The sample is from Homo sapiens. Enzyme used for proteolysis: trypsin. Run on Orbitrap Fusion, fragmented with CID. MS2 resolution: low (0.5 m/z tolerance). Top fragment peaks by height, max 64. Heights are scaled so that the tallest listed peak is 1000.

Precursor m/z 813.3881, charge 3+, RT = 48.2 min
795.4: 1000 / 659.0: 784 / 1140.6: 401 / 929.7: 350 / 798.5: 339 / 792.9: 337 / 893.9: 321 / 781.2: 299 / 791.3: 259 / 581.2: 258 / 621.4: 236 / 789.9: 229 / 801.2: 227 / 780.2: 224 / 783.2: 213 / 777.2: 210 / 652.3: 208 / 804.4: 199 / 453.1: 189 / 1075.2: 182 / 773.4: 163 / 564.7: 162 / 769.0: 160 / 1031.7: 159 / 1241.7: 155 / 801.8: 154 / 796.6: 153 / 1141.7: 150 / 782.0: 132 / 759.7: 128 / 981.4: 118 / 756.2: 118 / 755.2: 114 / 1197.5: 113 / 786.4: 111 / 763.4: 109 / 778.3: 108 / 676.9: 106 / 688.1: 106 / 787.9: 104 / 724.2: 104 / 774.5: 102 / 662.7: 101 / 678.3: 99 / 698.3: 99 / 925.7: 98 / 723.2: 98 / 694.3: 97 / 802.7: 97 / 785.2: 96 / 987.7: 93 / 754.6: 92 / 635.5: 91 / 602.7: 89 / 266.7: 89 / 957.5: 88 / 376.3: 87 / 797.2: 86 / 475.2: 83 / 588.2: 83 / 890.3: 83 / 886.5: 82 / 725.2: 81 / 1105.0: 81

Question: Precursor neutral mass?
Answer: A neutral mass of 2437.142 Da follows from (m/z − 1.00728) × 3.

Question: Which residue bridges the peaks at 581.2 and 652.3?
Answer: Observed difference: 71.1. Matching residue: alanine (A). Residue mass: 71.0.

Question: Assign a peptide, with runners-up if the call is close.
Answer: (+229.16)-VEK(+42.01)EEAGGGISEEEAAQYDR (99%)

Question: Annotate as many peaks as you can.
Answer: 453.1 is y3, 581.2 is y4, 621.4 is b10^2+, 652.3 is y5, 723.2 is y6, 777.2 is y15^2+, 886.5 is b5, 893.9 is b15^2+, 929.7 is b16^2+, 957.5 is b6, 981.4 is y8, 1075.2 is b18^2+, 1197.5 is y10, 1241.7 is b10

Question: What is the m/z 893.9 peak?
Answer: Identity of m/z 893.9: b15^2+ - the first 15 residues (VEKEEAGGGISEEEA), charge 2+.

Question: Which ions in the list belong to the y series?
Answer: y3, y4, y5, y6, y8, y10 and y15.